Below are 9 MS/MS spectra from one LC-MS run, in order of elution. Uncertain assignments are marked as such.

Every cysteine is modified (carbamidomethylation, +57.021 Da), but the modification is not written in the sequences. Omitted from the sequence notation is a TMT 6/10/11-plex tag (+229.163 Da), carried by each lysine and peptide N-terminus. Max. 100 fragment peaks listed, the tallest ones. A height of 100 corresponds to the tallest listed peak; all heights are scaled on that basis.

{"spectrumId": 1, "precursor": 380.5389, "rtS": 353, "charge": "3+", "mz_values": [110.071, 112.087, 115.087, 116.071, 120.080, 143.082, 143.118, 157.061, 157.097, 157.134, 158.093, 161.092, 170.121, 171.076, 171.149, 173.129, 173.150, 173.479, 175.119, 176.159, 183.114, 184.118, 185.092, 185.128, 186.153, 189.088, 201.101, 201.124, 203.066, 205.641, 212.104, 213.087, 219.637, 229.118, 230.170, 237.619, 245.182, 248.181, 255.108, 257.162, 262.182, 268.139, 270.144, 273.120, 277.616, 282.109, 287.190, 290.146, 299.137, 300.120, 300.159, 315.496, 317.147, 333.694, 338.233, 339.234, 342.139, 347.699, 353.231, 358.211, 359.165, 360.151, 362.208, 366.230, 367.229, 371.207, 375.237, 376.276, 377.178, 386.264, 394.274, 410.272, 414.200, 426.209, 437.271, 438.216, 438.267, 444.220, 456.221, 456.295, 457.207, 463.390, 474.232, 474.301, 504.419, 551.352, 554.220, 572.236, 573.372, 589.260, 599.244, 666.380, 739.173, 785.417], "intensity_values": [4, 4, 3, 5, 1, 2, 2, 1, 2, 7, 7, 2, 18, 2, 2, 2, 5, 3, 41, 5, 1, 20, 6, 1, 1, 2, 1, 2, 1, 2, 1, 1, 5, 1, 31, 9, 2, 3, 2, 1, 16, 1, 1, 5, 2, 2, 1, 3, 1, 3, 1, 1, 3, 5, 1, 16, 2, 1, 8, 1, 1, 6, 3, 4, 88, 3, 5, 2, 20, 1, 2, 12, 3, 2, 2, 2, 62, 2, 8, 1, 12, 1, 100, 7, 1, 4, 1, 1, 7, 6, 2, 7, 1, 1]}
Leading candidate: HAIDPSDR - strong, 95%
PTMs: only the fixed ones
Theoretical neutral mass: 1138.5934 Da
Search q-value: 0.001
Assigned peaks: 474.232 y4; 367.229 b1; 438.267 b2; 175.119 y1; 230.170 intact tag; 377.178 y3; 184.118 b1^2+; 339.234 a1; 457.207 y4-NH3; 410.272 a2; 237.619 y4^2+; 456.221 y4-H2O; 158.093 y1-NH3; 157.134 int(AI-CO); 666.380 b4; 589.260 y5; 360.151 y3-NH3; 185.092 int(PS); 219.637 b2^2+; 333.694 b4^2+; 273.120 y2-NH3; 112.087 immonium R-NH3; 110.071 immonium H; 551.352 b3; 290.146 y2; 300.120 int(DPS); 201.124 int(ID-CO); 157.097 int(PS-CO); 282.109 int(DPS-H2O); 359.165 y3-H2O; 572.236 y5-NH3; 213.087 int(DP); 229.118 int(ID); 185.128 int(AI); 203.066 int(SD)

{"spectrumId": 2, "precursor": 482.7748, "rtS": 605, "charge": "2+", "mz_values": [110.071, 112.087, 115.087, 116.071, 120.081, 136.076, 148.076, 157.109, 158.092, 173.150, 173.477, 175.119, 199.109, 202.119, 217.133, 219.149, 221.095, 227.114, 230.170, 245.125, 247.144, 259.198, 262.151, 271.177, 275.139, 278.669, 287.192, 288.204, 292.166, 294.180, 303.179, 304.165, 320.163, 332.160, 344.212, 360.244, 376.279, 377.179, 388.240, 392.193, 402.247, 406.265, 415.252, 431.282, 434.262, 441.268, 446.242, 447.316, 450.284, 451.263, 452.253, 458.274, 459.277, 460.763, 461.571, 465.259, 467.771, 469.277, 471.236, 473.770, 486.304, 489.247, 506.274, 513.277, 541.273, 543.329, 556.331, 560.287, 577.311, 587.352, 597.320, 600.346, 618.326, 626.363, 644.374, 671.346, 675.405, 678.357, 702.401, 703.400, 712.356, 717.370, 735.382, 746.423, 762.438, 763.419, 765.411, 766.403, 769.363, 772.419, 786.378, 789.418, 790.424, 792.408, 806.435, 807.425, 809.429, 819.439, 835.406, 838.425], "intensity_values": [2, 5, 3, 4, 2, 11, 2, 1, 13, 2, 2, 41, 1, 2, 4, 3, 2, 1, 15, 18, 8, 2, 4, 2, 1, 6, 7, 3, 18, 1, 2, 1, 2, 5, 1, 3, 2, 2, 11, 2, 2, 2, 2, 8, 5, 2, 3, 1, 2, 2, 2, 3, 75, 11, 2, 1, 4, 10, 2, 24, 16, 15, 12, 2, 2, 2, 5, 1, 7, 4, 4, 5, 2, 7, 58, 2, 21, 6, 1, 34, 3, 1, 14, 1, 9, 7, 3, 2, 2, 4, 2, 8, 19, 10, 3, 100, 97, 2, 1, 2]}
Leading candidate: GTAPFSR - strong, 85%
PTMs: only the fixed ones
Theoretical neutral mass: 963.5341 Da
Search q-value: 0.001
Assigned peaks: 459.277 b3; 175.119 y1; 703.400 b5; 473.770 precursor-H2O^2+; 675.405 a5; 790.424 b6; 245.125 y2-NH3; 230.170 intact tag; 489.247 y4-NH3; 158.092 y1-NH3; 506.274 y4; 388.240 b2; 762.438 a6; 431.282 a3; 577.311 y5; 287.192 b1; 678.357 y6; 112.087 immonium R-NH3; 556.331 b4; 332.160 int(PFS); 262.151 y2; 772.419 b6-H2O; 360.244 a2; 392.193 y3-NH3; 259.198 a1; 120.081 immonium F; 441.268 b3-H2O; 560.287 y5-NH3; 157.109 y1-H2O

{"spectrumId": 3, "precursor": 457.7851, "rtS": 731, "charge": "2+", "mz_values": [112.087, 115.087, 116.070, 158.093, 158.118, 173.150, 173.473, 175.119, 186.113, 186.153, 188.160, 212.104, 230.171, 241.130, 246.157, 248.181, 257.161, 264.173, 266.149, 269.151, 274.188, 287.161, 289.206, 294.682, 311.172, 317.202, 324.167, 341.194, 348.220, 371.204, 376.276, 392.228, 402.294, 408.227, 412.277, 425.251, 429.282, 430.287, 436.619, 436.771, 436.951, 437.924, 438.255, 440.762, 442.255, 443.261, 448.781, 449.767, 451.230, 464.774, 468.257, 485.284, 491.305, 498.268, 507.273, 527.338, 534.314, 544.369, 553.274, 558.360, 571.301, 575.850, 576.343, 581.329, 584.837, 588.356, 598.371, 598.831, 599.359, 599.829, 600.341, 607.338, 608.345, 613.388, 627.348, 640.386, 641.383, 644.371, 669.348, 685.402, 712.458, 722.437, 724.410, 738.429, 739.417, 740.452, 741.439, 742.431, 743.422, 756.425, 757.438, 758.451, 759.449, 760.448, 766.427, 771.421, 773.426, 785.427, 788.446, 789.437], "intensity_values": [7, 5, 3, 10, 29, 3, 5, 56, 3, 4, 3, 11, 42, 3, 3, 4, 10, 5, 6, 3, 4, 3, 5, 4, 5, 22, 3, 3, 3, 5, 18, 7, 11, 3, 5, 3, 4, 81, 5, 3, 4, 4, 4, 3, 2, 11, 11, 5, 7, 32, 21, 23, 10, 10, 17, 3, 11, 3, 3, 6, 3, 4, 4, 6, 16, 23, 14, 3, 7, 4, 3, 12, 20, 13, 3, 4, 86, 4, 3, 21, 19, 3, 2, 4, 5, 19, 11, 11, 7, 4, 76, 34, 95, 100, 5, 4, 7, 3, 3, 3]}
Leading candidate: SLPAAAR - very weak, 35%; alternatively SIPAAAR - very weak, 35%
Assigned peaks under the best match: 430.287 b2; 175.119 y1; 230.171 intact tag; 485.284 y5; 317.202 b1; 468.257 y5-NH3; 740.452 b6; 712.458 a6; 448.781 precursor-H2O^2+; 402.294 a2; 158.093 y1-NH3; 112.087 immonium R-NH3; 371.204 y4-NH3; 311.172 int(PAAA); 289.206 a1; 412.277 b2-H2O; 246.157 y2; 722.437 b6-H2O; 527.338 b3

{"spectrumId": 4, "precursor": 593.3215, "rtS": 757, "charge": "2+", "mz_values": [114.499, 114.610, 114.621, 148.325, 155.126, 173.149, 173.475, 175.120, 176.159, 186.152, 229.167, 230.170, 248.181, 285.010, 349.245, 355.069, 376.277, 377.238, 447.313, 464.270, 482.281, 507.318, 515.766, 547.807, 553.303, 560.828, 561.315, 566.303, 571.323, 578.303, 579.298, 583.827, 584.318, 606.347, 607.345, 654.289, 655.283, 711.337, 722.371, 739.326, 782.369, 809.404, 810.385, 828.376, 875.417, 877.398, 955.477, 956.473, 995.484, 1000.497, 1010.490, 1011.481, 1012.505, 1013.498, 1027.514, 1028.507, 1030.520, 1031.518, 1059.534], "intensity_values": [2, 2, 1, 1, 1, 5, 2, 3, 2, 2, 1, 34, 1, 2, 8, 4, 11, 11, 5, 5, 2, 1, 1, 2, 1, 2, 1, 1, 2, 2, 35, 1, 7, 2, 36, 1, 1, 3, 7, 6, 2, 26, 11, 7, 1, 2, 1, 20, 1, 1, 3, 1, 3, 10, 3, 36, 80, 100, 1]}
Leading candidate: FSAANPHGR - very weak, 35%
Assigned peaks: 230.170 intact tag; 809.404 y8; 377.238 b1; 349.245 a1; 722.371 y7; 584.318 precursor-H2O^2+; 464.270 b2; 175.120 y1; 606.347 b4; 507.318 a3

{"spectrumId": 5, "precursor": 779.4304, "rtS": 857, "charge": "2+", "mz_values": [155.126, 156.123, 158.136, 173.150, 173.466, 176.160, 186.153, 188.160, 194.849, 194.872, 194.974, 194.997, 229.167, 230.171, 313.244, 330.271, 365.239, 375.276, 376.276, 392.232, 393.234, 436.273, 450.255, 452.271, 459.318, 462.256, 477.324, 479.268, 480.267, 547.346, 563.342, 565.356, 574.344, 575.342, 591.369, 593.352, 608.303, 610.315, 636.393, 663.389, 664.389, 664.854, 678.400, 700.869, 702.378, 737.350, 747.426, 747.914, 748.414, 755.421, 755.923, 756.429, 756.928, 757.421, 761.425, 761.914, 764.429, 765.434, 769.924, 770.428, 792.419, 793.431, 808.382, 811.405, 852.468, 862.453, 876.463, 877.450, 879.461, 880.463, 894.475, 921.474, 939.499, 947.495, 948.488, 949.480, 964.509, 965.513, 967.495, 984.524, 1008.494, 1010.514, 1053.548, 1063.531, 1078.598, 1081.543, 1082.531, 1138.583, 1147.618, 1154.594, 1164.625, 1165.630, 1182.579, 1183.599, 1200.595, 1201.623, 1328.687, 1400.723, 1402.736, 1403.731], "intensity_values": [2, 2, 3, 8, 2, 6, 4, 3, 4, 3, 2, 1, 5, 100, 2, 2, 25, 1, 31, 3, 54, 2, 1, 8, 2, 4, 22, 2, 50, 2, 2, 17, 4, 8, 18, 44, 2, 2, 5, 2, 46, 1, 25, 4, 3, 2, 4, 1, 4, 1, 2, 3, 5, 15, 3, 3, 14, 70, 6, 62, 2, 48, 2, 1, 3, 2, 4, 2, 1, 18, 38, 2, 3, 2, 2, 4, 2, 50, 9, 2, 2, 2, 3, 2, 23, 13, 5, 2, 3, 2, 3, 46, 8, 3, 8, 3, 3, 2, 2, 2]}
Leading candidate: YSLAESSNTK - very strong, 99%
PTMs: only the fixed ones
Theoretical neutral mass: 1556.8452 Da
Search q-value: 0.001
Assigned peaks: 230.171 intact tag; 765.434 y5; 770.428 precursor-H2O^2+; 393.234 b1; 480.267 b2; 965.513 y7; 793.431 b5; 664.389 b4; 1165.630 y9; 593.352 b3; 894.475 y6; 376.276 y1; 365.239 a1; 678.400 y4; 1078.598 y8; 477.324 y2; 591.369 y3; 880.463 b6; 565.356 a3; 1081.543 b8; 967.495 b7; 452.271 a2; 1182.579 b9; 575.342 b3-H2O; 636.393 a4; 747.426 y5-H2O; 574.344 y3-NH3; 876.463 y6-H2O; 462.256 b2-H2O; 949.480 b7-H2O; 1147.618 y9-H2O; 852.468 a6; 1053.548 a8; 939.499 a7; 877.450 y6-NH3; 459.318 y2-H2O; 1063.531 b8-H2O; 1154.594 a9; 948.488 y7-NH3; 862.453 b6-H2O; 947.495 y7-H2O

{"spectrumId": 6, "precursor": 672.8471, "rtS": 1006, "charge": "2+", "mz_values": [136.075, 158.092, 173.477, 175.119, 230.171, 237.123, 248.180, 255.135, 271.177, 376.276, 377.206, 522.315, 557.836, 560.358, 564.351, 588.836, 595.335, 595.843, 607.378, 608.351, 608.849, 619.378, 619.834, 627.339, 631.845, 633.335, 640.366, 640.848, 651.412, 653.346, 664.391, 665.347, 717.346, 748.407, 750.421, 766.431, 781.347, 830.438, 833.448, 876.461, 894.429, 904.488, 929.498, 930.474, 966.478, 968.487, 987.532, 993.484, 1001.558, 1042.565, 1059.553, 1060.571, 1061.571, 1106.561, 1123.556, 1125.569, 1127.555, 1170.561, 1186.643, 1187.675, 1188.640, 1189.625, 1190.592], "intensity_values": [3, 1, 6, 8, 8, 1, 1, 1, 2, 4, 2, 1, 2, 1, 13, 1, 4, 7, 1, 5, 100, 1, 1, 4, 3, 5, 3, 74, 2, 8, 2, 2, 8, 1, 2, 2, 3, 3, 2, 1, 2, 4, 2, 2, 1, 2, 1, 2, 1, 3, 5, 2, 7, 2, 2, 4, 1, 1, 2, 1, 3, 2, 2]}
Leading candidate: M(ox)AM(ox)ADIYLR - moderate, 75%
Assigned peaks: 640.848 precursor-CH4SO^2+; 564.351 y4; 230.171 intact tag; 717.346 b5-CH4SO; 175.119 y1; 904.488 y8-CH4SO; 136.075 immonium Y; 781.347 b5; 750.421 y6; 377.206 b1; 968.487 y8; 833.448 y7-CH4SO; 271.177 y2-NH3; 894.429 b6; 158.092 y1-NH3

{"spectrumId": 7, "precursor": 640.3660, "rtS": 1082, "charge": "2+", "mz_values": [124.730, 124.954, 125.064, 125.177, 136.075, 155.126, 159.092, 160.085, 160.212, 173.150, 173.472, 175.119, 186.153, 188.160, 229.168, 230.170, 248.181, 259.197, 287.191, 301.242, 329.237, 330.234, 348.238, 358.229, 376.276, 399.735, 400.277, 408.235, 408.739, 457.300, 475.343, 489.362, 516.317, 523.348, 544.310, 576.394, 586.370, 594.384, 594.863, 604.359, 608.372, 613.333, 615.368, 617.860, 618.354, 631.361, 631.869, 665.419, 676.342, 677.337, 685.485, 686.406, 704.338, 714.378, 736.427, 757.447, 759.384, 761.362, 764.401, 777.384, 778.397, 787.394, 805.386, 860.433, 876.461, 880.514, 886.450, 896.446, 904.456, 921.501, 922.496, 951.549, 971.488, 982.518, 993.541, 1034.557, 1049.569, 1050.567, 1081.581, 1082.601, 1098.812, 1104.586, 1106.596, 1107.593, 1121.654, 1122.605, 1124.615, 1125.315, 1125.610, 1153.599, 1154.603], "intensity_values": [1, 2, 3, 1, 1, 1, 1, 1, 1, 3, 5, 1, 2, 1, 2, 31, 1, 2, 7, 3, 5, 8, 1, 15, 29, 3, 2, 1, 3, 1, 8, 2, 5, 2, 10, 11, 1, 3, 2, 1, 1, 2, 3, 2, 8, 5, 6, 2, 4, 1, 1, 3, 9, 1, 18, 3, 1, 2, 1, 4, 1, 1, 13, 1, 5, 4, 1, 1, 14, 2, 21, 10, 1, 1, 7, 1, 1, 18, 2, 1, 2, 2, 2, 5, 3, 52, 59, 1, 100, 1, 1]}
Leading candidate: GAWCTVK - strong, 90%
PTMs: only the fixed ones
Theoretical neutral mass: 1278.7160 Da
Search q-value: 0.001
Assigned peaks: 230.170 intact tag; 376.276 y1; 922.496 y5; 736.427 y4; 358.229 b2; 904.456 b6; 805.386 b5; 576.394 y3; 544.310 b3; 704.338 b4; 475.343 y2; 330.234 a2; 287.191 b1; 993.541 y6; 631.361 precursor-H2O^2+; 876.461 a6; 516.317 a3; 676.342 a4; 259.197 a1; 886.450 b6-H2O; 159.092 immonium W

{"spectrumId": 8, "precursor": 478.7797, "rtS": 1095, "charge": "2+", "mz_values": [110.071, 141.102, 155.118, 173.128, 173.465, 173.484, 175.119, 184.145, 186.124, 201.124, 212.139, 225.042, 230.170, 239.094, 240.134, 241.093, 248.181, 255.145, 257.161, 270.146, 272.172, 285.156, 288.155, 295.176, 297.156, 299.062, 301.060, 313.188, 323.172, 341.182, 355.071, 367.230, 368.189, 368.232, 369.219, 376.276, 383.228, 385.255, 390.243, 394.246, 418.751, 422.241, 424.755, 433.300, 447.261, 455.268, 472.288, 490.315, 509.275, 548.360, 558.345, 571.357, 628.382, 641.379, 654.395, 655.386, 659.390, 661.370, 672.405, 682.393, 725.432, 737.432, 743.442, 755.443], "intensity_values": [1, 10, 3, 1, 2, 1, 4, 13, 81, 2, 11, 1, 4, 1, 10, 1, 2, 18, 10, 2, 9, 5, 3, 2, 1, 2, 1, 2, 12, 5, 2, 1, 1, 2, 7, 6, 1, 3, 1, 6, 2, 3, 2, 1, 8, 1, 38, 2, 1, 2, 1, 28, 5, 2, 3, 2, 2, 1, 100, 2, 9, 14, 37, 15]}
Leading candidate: unassigned

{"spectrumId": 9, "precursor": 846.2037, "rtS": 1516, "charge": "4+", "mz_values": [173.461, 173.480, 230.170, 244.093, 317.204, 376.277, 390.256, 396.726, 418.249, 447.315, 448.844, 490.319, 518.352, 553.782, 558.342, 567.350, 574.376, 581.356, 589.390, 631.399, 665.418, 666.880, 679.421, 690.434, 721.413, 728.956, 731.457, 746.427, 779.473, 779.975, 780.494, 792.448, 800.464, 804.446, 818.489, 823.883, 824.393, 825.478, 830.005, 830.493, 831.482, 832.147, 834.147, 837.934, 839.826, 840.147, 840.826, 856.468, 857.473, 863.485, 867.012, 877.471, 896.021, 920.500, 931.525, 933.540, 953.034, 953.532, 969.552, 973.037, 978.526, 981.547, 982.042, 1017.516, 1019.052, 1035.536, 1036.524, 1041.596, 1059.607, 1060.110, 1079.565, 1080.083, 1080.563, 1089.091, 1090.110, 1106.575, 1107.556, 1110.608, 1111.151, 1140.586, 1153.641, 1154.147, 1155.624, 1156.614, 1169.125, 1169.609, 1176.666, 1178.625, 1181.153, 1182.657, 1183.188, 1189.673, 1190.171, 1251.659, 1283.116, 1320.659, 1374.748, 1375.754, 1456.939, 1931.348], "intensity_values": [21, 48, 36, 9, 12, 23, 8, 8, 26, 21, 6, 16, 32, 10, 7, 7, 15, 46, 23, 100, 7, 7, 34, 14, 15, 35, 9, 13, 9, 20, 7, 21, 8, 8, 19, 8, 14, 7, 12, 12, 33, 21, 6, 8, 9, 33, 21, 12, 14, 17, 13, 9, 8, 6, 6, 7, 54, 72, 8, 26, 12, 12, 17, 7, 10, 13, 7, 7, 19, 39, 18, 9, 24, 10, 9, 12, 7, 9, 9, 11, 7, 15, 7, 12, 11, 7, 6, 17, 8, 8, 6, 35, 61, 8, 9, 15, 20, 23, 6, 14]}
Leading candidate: unidentified

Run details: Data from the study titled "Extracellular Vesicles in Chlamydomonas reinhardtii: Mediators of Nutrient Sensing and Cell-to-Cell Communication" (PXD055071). The sample material stems from Chlamydomonas reinhardtii. Sample details: material: extracellular vesicles from culture medium. Digest: trypsin. Instrument = Orbitrap Fusion; fragmentation = HCD.